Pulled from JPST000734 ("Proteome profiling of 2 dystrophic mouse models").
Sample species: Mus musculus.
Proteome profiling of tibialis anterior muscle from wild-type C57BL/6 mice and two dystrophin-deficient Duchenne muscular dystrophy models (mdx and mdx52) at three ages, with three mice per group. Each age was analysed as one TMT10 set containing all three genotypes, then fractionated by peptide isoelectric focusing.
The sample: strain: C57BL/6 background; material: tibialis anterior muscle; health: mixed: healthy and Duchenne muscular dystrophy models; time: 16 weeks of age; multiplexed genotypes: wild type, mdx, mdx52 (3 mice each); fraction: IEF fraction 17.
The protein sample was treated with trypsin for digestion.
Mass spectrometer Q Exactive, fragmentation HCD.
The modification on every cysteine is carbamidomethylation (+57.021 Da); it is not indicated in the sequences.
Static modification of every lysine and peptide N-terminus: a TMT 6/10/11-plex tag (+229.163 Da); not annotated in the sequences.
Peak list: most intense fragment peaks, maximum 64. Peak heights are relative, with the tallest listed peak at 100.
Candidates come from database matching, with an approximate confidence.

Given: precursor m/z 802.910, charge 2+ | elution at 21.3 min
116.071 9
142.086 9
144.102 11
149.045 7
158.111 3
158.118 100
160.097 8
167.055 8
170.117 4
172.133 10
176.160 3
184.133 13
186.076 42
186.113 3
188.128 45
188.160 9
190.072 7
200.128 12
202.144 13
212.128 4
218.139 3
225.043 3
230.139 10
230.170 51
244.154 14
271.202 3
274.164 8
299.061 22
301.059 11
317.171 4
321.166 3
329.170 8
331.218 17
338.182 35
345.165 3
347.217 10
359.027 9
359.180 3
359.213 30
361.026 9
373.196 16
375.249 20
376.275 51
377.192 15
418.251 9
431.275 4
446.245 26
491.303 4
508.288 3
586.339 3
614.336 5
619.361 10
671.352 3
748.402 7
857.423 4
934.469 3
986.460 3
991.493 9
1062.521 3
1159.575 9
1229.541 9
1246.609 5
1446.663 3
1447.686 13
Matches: {"ESPAGGEEQDK": "almost certain, 99%"}
Theoretical neutral mass: 1603.8095 Da | Bonds covered: 9 of 10 | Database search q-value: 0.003 | Organism: Mus musculus | Peptide ends: one end was not made by the enzyme
Assigned peaks:
* 230.170 = whole tag
* 376.275 = y1
* 359.213 = b1
* 446.245 = b2
* 331.218 = a1
* 619.361 = y3
* 1229.541 = b10
* 991.493 = y7
* 418.251 = a2
* 1159.575 = y9
* 748.402 = y4
* 614.336 = b4
* 1246.609 = y10
* 857.423 = b7
* 491.303 = y2
* 934.469 = y6
* 586.339 = a4
* 986.460 = b8
* 671.352 = b5
* 1062.521 = y8